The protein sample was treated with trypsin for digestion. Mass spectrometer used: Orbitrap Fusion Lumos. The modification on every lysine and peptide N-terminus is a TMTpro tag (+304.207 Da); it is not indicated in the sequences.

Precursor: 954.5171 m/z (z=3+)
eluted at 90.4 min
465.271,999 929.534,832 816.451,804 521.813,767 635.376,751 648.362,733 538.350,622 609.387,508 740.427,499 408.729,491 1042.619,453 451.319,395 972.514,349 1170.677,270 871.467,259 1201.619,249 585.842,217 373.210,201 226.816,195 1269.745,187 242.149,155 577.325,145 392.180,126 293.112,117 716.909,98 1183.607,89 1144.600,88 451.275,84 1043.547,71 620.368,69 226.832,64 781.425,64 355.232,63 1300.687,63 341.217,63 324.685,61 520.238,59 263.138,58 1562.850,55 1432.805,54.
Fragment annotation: 451.32: y1 +K | 538.35: y2 +S | 609.39: y3 +A | 740.43: y4 +M | 871.47: y5 +M | 972.51: y6 +T | 1043.55: y7 +A | 1144.60: y8 +T | 1201.62: y9 +G | 1300.69: y10 +V | 577.33: b3 +TGN | 648.36: b4 +A | 816.45: b6 +PA | 929.53: b7 +I | 1042.62: b8 +L | 1170.68: b9 +Q | 1269.75: b10 +V | 1432.81: b11 +Y | 1183.61: y9-H2O | 620.37: a4 | 242.15: int. LQ | 263.14: int. VY | 293.11: int. YE | 341.22: int. LQV | 355.23: int. ILQ | 392.18: int. VYE | 520.24: int. QVYE
ID: TGNAPAILQVYEVGTATMMASK
Est. probability: 60%
Runners-up: TGNAPALLQVYEVGTATMMASK 35%
I/L variants: identical fragment masses.
Neutral mass: 2860.529 Da